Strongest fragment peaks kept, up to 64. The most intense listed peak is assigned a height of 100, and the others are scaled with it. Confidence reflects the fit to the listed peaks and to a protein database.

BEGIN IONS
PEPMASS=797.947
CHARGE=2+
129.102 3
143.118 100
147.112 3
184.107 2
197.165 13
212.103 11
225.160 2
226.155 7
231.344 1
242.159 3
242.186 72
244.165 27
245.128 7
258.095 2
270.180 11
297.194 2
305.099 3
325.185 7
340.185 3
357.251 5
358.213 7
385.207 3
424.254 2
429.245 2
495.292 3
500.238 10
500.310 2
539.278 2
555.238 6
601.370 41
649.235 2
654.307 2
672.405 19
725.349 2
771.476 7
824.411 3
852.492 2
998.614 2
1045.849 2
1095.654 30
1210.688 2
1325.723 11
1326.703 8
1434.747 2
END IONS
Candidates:
  [Carbamidomethyl]-LVDDPNIVAPFLPK	0.75
Ions assigned:
129.10  y1-H2O
143.12  a1
147.11  y1
184.11  internal PN-CO
212.10  internal PN
226.16  y2-H2O
242.19  a2
244.17  y2
245.13  internal PF
270.18  b2
325.19  internal PNI
357.25  y3
358.21  internal PFL
385.21  b3
424.25  internal PNIV
495.29  internal PNIVA
500.24  b4
601.37  y5
672.41  y6
771.48  y7
824.41  b7
998.61  y9
1095.65  y10
1210.69  y11
1325.72  y12

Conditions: Sample source (organism): Verticillium dahliae JR2. Recorded for this sample: strain: JR2; material: mycelium; medium: potato dextrose medium; time: 72 h growth; extract: GFP-Trap affinity pull-down. The digestion used trypsin. Acquired on Q Exactive HF. Fragment m/z values are singly charged equivalents where a charge could be assigned, and as recorded otherwise.